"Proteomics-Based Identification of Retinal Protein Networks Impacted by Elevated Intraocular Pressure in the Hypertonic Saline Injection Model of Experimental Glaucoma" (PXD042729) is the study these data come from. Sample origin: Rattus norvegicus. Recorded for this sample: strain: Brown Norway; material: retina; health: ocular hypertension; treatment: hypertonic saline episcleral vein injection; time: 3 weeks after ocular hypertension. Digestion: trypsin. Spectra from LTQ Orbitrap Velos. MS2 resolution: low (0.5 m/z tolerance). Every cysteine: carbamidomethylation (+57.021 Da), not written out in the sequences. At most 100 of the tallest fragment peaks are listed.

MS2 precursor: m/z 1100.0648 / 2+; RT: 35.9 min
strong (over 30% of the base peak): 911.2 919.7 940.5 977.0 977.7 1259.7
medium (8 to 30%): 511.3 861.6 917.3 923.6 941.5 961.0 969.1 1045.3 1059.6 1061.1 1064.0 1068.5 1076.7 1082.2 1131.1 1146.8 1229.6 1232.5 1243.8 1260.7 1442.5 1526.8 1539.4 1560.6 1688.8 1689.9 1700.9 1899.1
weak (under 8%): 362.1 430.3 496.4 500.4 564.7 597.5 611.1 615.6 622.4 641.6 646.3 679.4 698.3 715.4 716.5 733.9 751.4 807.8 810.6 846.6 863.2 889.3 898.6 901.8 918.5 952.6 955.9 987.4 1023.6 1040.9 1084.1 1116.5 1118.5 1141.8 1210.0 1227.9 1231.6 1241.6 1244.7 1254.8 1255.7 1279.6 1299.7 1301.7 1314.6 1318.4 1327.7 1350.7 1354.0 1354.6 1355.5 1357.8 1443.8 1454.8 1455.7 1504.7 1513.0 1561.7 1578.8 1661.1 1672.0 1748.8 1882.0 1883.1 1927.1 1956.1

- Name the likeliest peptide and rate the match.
  1. MDDQRVTVNSLPGFQPIGPK (99%)

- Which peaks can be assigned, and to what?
  362.1 b3, 511.3 y5, 622.4 y6-NH3, 646.3 b5, 917.3 a8, 919.7 y17 2+, 923.6 y9-NH3, 940.5 y9, 941.5 y9 M+1, 977.0 y18 2+, 1059.6 b9, 1118.5 a10, 1146.8 b10, 1231.6 a11, 1241.6 b11-H2O, 1254.8 y12, 1259.7 b11, 1260.7 b11 M+1, 1354.0 y13, 1454.8 y14, 1560.6 b14, 1561.7 b14 M+1, 1688.8 b15, 1882.0 b17-NH3, 1883.1 b17-NH3 M+1, 1899.1 b17, 1956.1 b18

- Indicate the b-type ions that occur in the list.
  b3, b5, b9, b10, b11, b14, b15, b17 and b18.